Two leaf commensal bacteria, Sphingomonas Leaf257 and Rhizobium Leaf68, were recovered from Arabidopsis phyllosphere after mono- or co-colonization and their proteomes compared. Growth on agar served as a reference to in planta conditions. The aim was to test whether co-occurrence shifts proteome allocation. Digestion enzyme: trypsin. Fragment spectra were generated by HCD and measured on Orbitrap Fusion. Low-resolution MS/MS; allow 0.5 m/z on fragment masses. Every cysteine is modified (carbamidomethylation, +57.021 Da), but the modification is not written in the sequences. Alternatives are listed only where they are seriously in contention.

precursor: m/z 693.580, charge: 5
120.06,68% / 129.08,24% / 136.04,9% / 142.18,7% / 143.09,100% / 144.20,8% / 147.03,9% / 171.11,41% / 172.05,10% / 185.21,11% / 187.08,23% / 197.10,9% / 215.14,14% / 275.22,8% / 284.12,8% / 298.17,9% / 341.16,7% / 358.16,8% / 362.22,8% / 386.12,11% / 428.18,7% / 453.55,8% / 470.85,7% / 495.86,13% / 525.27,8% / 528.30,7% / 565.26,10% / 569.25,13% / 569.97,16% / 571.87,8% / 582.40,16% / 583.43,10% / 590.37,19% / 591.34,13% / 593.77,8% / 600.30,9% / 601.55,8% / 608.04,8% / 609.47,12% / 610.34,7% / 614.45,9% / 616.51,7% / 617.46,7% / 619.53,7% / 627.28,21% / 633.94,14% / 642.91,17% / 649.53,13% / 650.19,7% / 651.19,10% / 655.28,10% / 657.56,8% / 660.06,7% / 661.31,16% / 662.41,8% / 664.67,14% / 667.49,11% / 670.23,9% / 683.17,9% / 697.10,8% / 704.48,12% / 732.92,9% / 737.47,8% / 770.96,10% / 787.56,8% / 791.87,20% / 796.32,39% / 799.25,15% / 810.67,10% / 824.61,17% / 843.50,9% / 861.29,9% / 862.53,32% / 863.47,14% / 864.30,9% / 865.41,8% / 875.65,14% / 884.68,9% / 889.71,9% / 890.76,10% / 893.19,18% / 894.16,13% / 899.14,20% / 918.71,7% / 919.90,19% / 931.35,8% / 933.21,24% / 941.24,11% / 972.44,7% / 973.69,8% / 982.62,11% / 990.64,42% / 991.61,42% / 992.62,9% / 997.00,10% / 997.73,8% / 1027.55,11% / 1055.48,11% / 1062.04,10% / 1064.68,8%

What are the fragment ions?
| m/z | ion |
|---|---|
| 147.03 | y1 +K |
| 275.22 | y2 +K |
| 362.22 | y3 +S |
| 590.37 | y5 +PM |
| 704.48 | y6 +N |
| 862.53 | y8 +GT |
| 990.64 | y10 +GA |
| 893.19 | y17²⁺ |
| 171.11 | b2 +AV |
| 284.12 | b3 +I |
| 972.44 | y10-H2O |
| 143.09 | a2 |
| 528.30 | a6 |
| 120.06 | imm. F |
| 863.47 | y8 M+1 |

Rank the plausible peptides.
AVITGNLTIKDQTKPVTLNATFFGAGTNPMSKK
Confidence: 0.99
Close rivals: nothing close

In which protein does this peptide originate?
YceI family protein (N4G62_11365, A0ABU5LRR0, Sphingomonas sanguinis), residues 130 to 162 (shared; other genes: 3).

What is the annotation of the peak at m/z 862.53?
The ion at m/z 862.53 is y8, corresponding to the last 8 residues (GTNPMSKK), charge 1+.

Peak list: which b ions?
b2 and b3.

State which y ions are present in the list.
y1, y2, y3, y5, y6, y8, y10 and y17.